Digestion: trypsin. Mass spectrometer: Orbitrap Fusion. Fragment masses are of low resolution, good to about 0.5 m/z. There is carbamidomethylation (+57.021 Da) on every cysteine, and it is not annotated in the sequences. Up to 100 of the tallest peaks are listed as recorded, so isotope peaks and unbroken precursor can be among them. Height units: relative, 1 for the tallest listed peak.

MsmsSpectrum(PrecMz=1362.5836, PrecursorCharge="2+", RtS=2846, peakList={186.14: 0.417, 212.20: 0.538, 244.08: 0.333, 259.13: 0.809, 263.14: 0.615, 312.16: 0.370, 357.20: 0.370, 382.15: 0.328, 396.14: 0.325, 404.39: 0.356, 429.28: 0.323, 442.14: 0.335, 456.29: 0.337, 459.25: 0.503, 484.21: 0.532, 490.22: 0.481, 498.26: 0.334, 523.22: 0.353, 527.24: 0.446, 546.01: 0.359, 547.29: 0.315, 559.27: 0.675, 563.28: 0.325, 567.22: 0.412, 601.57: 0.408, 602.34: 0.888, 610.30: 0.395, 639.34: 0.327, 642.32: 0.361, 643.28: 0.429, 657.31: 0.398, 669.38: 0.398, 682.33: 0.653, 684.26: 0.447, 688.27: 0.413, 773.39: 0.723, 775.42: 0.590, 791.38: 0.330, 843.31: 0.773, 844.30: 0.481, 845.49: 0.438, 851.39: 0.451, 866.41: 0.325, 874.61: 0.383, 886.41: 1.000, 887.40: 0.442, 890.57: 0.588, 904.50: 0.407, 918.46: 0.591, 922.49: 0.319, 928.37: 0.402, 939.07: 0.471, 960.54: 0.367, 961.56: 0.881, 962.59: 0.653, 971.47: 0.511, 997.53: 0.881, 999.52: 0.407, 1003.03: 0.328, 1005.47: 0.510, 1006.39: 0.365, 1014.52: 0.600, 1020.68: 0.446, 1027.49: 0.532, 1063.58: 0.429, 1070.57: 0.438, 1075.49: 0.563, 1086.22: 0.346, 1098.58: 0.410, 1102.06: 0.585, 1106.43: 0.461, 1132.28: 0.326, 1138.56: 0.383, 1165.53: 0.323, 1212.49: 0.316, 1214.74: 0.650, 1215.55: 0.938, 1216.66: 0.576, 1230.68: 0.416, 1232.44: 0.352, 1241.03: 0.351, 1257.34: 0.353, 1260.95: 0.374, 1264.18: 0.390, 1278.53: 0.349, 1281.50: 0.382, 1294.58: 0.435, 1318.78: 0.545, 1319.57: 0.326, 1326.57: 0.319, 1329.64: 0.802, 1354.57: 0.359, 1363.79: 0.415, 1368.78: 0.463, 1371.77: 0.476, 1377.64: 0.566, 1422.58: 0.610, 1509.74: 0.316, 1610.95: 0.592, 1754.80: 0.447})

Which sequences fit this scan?
EDPNSNWQNFYDSIQGFDYAEGK 99%

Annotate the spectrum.
- 186.14: y2-H2O
- 404.39: y4
- 456.29: b4
- 567.22: y5
- 657.31: b6
- 682.33: y6
- 843.31: b7
- 844.30: b7 isotope
- 886.41: y8
- 887.40: y8 isotope
- 971.47: b8
- 1014.52: y9
- 1214.74: y11
- 1215.55: b10-NH3
- 1216.66: b10-NH3 isotope
- 1232.44: b10
- 1329.64: y12

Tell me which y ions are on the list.
y4, y5, y6, y8, y9, y11 and y12.